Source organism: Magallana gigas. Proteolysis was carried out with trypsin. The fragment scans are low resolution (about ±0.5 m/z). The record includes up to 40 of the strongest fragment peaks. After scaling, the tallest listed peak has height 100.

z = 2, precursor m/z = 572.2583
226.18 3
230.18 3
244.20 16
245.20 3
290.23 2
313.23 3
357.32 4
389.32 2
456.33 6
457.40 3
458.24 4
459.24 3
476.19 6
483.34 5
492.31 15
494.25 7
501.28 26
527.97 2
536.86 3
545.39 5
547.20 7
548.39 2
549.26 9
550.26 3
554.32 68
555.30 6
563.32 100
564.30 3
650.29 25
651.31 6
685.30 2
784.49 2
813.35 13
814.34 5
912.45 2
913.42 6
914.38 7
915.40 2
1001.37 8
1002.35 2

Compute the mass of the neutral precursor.
It comes to 1142.502 Da, via (m/z − 1.00728) × 2.

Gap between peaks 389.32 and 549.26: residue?
With a residue mass of 160.03, cysteine (C) with carbamidomethylation matches the gap of 159.94.

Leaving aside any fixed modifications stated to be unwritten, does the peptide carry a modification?
Yes. On the peptide: carbamidomethylation on C7.

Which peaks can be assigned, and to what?
230.18 (b(3)+), 290.23 (y(2)+), 313.23 (b(4)-H2O+), 389.32 (y(3)+), 476.19 (b(5)-H2O+), 492.31 (y(8)-H2O++), 494.25 (b(5)+), 501.28 (y(8)++), 536.86 (y(9)++), 549.26 (y(4)+), 550.26 (y(4)+ 13C), 563.32 (precursor-H2O++), 650.29 (y(5)+), 651.31 (y(5)+ 13C), 813.35 (y(6)+), 814.34 (y(6)+ 13C), 914.38 (y(7)+), 915.40 (y(7)+ 13C), 1001.37 (y(8)+), 1002.35 (y(8)+ 13C)

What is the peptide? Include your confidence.
AASTYTC[+57.0215]VDR
How sure: 99%

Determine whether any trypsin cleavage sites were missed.
None present.